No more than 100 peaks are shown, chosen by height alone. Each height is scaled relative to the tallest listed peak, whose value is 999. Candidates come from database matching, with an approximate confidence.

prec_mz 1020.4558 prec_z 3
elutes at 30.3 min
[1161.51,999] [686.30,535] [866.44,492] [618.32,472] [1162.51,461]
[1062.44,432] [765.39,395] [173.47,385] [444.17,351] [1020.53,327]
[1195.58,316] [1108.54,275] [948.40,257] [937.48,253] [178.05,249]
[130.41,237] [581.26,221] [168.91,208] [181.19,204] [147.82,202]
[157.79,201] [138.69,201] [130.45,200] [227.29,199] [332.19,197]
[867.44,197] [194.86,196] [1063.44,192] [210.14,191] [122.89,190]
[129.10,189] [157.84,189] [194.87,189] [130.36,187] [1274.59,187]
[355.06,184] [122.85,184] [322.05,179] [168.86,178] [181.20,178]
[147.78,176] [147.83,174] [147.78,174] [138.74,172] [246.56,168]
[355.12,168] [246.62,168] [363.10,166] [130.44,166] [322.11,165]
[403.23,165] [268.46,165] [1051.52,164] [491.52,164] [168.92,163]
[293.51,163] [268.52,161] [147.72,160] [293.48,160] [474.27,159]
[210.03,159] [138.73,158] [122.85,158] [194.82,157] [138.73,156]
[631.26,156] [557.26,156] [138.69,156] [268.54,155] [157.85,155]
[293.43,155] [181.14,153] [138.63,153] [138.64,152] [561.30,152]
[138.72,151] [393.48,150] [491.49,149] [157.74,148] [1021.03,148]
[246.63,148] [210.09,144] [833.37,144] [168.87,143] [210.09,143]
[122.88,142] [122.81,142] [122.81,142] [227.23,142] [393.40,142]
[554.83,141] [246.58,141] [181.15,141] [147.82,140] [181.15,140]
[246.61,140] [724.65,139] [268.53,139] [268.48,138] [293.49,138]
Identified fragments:
- y3 +NAK, 332.19
- y4 +A, 403.23
- y5 +A, 474.27
- y6 +S, 561.30
- y7 +G, 618.32
- y8 +F, 765.39
- y9 +T, 866.44
- y10 +A, 937.48
- y11 +N, 1051.52
- y12 +G, 1108.54
- y13 +S, 1195.58
- b4, 444.17
- b5 +L, 557.26
- b6 +E, 686.30
- b7 +F, 833.37
- b8 +D, 948.40
- b9 +N, 1062.44
- b10 +V, 1161.51
- b11 +L, 1274.59
- a1, 129.10
- internal C[Carbamidomethyl]SD, 363.10
- y9 isotope, 867.44
- b9 isotope, 1063.44
- b10 isotope, 1162.51
Best candidate: [Carbamidomethyl]-VGDDLEFDNVLVC[Carbamidomethyl]SDESGNATFGSAANAK
Estimated probability: 75%

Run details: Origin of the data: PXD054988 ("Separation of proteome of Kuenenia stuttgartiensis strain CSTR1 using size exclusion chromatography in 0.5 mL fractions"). The sample was prepared from Candidatus Kuenenia stuttgartensis. The proteins were cleaved with trypsin. Mass spectrometer Orbitrap Fusion, fragmentation HCD.